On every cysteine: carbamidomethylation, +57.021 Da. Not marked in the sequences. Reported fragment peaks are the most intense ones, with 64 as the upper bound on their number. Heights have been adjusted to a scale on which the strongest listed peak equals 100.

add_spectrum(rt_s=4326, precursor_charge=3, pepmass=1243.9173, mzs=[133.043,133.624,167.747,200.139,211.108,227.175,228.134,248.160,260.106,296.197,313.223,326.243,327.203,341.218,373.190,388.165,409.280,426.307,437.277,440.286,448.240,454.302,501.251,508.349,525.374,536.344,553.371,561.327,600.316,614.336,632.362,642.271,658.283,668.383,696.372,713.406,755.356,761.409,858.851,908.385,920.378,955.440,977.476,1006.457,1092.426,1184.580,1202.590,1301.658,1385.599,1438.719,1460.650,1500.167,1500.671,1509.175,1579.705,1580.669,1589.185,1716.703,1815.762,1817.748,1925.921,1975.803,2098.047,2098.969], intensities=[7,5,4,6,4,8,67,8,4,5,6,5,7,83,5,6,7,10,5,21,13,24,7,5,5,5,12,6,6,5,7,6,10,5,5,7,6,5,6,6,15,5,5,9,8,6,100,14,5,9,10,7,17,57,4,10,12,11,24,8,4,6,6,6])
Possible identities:
1. LNLLVCPPYNADFDGDEMNLHVPQSEEAIAETK (prob. 0.99)
Modified residues: only the fixed ones
Calculated mass: 3728.7338 Da
Precursor error: -1.0 ppm
Matched intensity: 76%
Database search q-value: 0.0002
Fragment ions: 133.043 is imm(C(cam)); 200.139 is a2; 211.108 is b2-NH3; 227.175 is internal-LL; 228.134 is b2; 248.160 is y2; 260.106 is internal-VC; 313.223 is a3; 326.243 is internal-LLV; 341.218 is b3; 373.190 is internal-LVC; 426.307 is a4; 437.277 is b4-NH3; 440.286 is internal-NLLV; 448.240 is y4; 454.302 is b4; 525.374 is a5; 536.344 is b5-NH3; 553.371 is b5; 561.327 is y5; 632.362 is y6; 642.271 is internal-PQSEEA; 658.283 is internal-PPYNAD; 696.372 is b6-NH3; 713.406 is b6; 761.409 is y7; 977.476 is y9; 1184.580 is y11-H2O; 1202.590 is y11; 1301.658 is y12; 1438.719 is y13; 1460.650 is y26 2+; 1500.167 is y27-H2O 2+; 1500.671 is y27-NH3 2+; 1509.175 is y27 2+; 1580.669 is y28-NH3 2+; 1589.185 is y28 2+; 1925.921 is y17

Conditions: Sample conditions: organism: Metallosphaera javensis; material: whole cells; treatment: none (host monoculture). Digest: trypsin. Fragmentation was carried out by HCD, with Orbitrap Exploris 480 as the instrument.